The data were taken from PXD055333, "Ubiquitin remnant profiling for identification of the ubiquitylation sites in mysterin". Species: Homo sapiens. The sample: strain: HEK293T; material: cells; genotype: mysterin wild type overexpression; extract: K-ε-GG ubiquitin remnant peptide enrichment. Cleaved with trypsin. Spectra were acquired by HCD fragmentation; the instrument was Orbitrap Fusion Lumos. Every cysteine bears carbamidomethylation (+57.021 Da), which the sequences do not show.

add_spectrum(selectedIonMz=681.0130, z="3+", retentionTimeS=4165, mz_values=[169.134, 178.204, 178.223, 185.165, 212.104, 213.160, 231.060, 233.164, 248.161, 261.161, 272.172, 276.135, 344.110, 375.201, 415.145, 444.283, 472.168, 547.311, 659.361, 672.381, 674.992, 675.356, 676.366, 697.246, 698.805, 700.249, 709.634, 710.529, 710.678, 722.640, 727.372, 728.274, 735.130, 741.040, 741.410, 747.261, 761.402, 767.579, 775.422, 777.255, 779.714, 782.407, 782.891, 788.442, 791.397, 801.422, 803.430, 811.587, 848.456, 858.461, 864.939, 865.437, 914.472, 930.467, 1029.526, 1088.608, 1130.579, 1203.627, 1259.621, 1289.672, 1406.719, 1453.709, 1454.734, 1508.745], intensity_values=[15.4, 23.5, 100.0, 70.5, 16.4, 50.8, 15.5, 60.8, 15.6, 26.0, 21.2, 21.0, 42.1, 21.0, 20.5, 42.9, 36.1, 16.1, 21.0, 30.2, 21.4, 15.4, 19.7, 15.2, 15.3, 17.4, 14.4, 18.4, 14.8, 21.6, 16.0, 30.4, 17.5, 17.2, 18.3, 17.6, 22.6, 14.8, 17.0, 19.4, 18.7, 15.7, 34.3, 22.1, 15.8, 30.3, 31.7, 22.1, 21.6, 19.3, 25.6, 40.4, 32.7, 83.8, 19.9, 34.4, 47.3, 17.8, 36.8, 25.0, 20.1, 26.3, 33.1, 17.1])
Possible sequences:
* LFSSVTFETVEESK[GG]APR, probability 99%
PTMs: a diglycine remnant of ubiquitin on K14
Calculated monoisotopic mass: 2040.0164 Da
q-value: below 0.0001
Protein match: Exportin-5 (XPO5, Q9HAV4)
Protein's organism: Homo sapiens
Observed mass: 2040.017 Da
Order not shown by the fragments: L1-F2, S3-F7, S13-A15, P16-R17
Annotated peaks:
| m/z | ion |
|---|---|
| 272.172 | y2 +PR |
| 672.381 | y5 +SK[GG]A |
| 801.422 | y6 +E |
| 930.467 | y7 +E |
| 1029.526 | y8 +V |
| 1130.579 | y9 +T |
| 1259.621 | y10 +E |
| 261.161 | b2 +LF |
| 782.407 | b7 |
| 233.164 | a2 |